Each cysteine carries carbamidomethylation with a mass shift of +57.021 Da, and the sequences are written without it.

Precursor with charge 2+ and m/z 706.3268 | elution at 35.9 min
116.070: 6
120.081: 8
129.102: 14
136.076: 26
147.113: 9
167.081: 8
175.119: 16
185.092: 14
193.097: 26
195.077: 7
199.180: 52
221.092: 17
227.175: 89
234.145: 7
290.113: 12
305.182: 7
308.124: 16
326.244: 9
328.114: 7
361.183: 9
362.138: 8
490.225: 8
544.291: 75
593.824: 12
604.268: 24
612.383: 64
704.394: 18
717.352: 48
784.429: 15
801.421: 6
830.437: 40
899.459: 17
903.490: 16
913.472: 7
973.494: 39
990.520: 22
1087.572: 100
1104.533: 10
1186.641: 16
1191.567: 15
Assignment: GYSME(+14.02)IINEGER
Estimated confidence: 90%
Molecular formula: C59H94N16O22S
Monoisotopic mass: 1410.6449 Da
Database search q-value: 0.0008
Stretches of unproven order: G1-Y2, G10-E11
Assignments:
136.076 → imm. Y
175.119 → y1+
193.097 → a2+
221.092 → b2+
290.113 → b3-H2O+
308.124 → b3+
361.183 → y3+
362.138 → internal SME(+14.02)
490.225 → y4+
604.268 → y5+
717.352 → y6+
830.437 → y7+
973.494 → y8+
1104.533 → y9+
1191.567 → y10+

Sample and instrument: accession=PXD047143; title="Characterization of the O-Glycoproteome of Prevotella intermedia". The sample derives from Prevotella intermedia ATCC 25611 = DSM 20706. Sample conditions: strain: ATCC 25611. The digest was prepared with trypsin. Spectra from Orbitrap Fusion Lumos.